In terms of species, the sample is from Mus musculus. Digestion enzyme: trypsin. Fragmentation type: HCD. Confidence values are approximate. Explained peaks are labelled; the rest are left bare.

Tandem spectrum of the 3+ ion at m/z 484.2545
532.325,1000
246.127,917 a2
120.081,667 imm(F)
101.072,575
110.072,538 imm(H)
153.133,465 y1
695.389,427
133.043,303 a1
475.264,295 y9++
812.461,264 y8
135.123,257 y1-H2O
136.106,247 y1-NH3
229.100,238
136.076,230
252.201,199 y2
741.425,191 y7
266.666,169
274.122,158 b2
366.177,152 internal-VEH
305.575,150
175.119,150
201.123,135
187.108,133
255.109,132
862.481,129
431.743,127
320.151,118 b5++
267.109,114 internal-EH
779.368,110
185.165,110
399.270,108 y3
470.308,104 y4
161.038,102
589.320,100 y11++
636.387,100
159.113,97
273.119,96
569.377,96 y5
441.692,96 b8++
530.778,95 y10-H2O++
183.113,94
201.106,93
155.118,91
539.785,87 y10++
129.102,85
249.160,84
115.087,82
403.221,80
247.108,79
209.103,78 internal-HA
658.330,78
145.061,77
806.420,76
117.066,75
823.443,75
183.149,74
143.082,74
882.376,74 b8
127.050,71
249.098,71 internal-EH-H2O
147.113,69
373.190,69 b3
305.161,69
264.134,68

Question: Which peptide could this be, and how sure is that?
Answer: C(cam)LVEHAGDVAFVK(+6) (99%)

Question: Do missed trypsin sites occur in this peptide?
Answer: Zero missed sites.

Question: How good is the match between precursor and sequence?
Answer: Calculated m/z: 484.2533; error: +2.4 ppm.

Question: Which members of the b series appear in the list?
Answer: b2, b3, b5 and b8.

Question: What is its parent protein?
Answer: Melanotransferrin (Meltf, Q9R0R1), residues 562 to 574.